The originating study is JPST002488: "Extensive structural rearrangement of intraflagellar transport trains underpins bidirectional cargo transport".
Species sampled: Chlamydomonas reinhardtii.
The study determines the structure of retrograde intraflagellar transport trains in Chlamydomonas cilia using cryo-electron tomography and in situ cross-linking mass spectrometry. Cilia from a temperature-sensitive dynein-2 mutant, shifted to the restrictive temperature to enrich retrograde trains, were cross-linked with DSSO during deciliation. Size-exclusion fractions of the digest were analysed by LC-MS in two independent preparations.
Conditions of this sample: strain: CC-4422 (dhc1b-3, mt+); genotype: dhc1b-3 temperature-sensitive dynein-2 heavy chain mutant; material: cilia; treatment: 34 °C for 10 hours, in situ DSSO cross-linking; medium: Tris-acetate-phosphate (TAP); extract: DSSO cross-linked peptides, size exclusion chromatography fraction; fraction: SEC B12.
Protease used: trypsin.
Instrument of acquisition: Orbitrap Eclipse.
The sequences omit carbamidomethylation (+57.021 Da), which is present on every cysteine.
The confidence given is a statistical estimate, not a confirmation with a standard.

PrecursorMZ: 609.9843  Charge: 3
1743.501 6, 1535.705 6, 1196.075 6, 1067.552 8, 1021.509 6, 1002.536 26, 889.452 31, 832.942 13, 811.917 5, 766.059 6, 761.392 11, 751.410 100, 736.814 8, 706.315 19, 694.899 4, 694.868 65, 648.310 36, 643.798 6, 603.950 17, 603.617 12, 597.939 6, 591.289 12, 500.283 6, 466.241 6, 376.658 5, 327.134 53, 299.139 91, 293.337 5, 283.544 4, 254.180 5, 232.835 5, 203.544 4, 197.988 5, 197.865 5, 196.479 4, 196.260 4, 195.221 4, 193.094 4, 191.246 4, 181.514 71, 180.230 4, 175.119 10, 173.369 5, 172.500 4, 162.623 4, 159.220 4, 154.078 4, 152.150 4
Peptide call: YYIGSNKLGALGWTER - confident
Mods: none | Molecular formula: C84H126N22O24 | Calculated monoisotopic mass: 1826.9315 Da | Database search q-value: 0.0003 | Precursor neutral mass: 1826.931 Da | Order taken from the database: G4-K7, G9-A10, W13-E15
Peak labels:
| m/z | ion |
|---|---|
| 175.119 | y1 |
| 591.289 | y4 |
| 648.310 | y5 |
| 761.392 | y6 |
| 889.452 | y8 |
| 1002.536 | y9 |
| 694.868 | y13++ |
| 751.410 | y14++ |
| 832.942 | y15++ |
| 327.134 | b2 |
| 1067.552 | b10 |
| 299.139 | a2 |